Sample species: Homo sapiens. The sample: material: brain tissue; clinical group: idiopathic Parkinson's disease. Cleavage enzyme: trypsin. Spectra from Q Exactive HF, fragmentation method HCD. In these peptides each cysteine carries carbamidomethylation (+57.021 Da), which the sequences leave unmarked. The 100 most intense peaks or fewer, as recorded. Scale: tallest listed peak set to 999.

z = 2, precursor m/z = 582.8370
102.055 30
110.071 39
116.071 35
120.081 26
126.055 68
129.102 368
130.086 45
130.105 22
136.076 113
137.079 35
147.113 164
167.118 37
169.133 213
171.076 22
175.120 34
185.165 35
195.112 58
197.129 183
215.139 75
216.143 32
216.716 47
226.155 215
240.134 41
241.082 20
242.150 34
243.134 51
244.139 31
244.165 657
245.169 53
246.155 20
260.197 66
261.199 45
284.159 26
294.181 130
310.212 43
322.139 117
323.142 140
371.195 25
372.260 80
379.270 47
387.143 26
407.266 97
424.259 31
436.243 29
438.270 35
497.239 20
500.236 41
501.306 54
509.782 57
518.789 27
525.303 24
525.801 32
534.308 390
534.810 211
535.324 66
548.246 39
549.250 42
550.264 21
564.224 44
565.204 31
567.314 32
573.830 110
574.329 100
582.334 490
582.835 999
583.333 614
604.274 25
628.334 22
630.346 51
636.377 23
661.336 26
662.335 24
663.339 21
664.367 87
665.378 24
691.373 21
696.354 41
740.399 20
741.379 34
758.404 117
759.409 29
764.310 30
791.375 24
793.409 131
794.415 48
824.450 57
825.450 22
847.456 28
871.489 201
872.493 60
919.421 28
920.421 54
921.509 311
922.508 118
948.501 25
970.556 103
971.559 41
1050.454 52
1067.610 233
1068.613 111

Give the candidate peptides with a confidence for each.
PPVIQEEKPK
Est. probability: 0.99
Other possibilities: none found

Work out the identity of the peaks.
mz,ion
147.113,y1
244.165,y2
372.260,y3
501.306,y4
630.346,y5
758.404,y6
871.489,y7
970.556,y8
1067.610,y9
534.308,y9++
195.112,b2
294.181,b3
407.266,b4
535.324,b5
664.367,b6
793.409,b7
921.509,b8
509.782,b9++
129.102,y1-H2O
130.086,y1-NH3
226.155,y2-H2O
740.399,y6-H2O
741.379,y6-NH3
371.195,y6-NH3++
525.303,y9-H2O++
167.118,a2
379.270,a4
573.830,p-H2O++
582.835,p++
169.133,PV-CO internal
197.129,PV internal
242.150,IQ internal
310.212,PVI internal
438.270,PVIQ internal
500.236,IQEE internal
567.314,PVIQE internal
696.354,PVIQEE internal
102.055,immonium E
130.105,y1-H2O isotope
245.169,y2 isotope
534.810,y9++ isotope
574.329,p-H2O++ isotope
583.333,p++ isotope
759.409,y6 isotope
794.415,b7 isotope
872.493,y7 isotope
922.508,b8 isotope
971.559,y8 isotope
1068.613,y9 isotope

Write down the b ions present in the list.
b2, b3, b4, b5, b6, b7, b8 and b9.